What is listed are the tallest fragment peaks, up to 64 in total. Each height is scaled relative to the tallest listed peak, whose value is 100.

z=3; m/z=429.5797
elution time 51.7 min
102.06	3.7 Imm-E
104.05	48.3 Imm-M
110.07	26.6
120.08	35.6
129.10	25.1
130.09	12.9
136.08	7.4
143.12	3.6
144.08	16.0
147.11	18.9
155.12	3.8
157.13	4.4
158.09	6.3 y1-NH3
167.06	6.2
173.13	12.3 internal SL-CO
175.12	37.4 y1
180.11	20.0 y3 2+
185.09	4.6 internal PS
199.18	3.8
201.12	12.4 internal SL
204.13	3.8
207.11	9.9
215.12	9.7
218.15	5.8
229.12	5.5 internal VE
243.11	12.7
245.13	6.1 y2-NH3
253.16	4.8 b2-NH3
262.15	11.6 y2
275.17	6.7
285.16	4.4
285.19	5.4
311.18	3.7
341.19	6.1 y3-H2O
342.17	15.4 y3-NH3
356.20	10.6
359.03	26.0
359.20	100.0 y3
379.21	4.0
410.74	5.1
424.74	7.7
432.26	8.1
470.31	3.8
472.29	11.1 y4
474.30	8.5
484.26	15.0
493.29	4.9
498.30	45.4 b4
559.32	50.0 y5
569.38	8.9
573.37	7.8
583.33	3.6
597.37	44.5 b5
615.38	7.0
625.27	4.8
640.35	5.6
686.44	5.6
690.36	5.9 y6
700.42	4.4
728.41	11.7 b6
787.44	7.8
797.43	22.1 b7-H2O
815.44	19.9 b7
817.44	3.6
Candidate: LRVEVMSLPSR
Assignment confidence: confident
PTMs: none | Chemical formula: C55H99N17O16S | Calculated mass: 1285.7176 Da | Error: -0.3 ppm | Backbone bonds with an ion: 7 of 10 | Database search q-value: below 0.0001

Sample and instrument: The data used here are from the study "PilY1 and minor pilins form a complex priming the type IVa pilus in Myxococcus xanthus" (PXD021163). The sample derives from Myxococcus xanthus DK 1622. The sample: strain: DK1622 derivative. Proteolysis was carried out with trypsin. These spectra were measured on Q Exactive.